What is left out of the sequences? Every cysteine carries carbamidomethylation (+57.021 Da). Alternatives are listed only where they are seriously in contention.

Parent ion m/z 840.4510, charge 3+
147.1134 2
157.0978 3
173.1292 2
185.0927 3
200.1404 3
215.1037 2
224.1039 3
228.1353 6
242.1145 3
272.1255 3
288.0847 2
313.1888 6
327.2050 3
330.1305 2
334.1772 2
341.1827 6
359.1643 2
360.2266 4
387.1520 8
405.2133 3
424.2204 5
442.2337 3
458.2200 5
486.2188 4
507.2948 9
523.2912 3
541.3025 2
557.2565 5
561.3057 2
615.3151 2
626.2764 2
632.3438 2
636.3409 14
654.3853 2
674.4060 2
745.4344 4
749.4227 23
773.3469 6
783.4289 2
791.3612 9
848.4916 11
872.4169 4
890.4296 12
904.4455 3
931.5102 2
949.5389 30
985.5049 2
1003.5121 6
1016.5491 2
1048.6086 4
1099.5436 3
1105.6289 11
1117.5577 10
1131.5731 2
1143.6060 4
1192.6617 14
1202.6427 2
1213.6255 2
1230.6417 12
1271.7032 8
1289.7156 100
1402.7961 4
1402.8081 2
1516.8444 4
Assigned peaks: 147.1134 y(1), 360.2266 y(3), 507.2948 y(4), 636.3409 y(5), 749.4227 y(6), 848.4916 y(7), 949.5389 y(8), 1048.6086 y(9), 1105.6289 y(10), 1192.6617 y(11), 1289.7156 y(12), 1402.7961 y(13), 1516.8444 y(14), 215.1037 b(2), 330.1305 b(3), 387.1520 b(4), 486.2188 b(5), 557.2565 b(6), 791.3612 b(8), 890.4296 b(9), 1003.5121 b(10), 1117.5577 b(11), 1230.6417 b(12), 1271.7032 y(12)-H2O, 626.2764 b(7)-H2O, 773.3469 b(8)-H2O, 872.4169 b(9)-H2O, 985.5049 b(10)-H2O, 1099.5436 b(11)-H2O, 1213.6255 b(12)-NH3, 1202.6427 a(12), 157.0978 GV internal, 185.0927 PS internal, 200.1404 LN-CO internal, 224.1039 PSG-H2O internal, 228.1353 LN internal, 242.1145 PSG internal, 272.1255 DGV internal, 288.0847 DDG internal, 327.2050 VLN internal, 334.1772 SFV internal, 341.1827 PSGV internal, 405.2133 VASF internal, 442.2337 PSGVT internal, 541.3025 PSGVTV internal
Possible sequences:
#1 VDDGVASFVLNLPSGVTVLEFNVK, very strong
Modified residues: none; Error: -0.3 ppm; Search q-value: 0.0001; Taxon: Homo sapiens; Stretches of unproven order: V1-D2, S7-F8, N22-V23

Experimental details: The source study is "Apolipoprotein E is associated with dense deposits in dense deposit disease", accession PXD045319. Species of origin: Homo sapiens. Protein cleavage by trypsin.